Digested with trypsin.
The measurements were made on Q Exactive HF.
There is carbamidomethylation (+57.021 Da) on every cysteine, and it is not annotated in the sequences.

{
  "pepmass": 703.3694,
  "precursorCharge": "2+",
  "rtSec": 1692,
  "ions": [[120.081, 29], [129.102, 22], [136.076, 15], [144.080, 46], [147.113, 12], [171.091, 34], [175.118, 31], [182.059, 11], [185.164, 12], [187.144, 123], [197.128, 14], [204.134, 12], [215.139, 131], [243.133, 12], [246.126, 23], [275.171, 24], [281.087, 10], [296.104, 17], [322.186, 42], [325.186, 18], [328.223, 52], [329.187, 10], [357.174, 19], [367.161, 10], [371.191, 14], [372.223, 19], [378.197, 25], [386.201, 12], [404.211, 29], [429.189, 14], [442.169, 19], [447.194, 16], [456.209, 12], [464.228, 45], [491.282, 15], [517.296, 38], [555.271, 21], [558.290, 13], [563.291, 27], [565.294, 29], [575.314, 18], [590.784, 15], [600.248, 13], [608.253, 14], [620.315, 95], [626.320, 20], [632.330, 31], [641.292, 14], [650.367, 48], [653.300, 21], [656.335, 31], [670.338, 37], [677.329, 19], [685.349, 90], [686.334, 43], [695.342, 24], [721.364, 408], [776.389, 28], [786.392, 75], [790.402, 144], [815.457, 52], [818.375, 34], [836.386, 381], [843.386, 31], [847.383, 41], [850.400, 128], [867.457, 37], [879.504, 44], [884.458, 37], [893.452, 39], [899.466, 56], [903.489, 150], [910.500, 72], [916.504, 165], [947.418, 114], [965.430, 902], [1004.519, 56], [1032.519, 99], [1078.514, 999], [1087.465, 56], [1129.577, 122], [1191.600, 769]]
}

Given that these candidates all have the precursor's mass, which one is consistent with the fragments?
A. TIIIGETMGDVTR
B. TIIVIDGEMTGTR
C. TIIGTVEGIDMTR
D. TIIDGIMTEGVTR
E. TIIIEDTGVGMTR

Candidate E, TIIIEDTGVGMTR.

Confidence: 0.99
Explained peaks: 175.118 is y1, 187.144 is a2, 197.128 is b2-18, 215.139 is b2, 243.133 is internal IE, 328.223 is b3, 447.194 is y4-17, 464.228 is y4, 563.291 is y5, 620.315 is y6, 721.364 is y7, 818.375 is y8-18, 836.386 is y8, 947.418 is y9-18, 965.430 is y9, 1078.514 is y10, 1191.600 is y11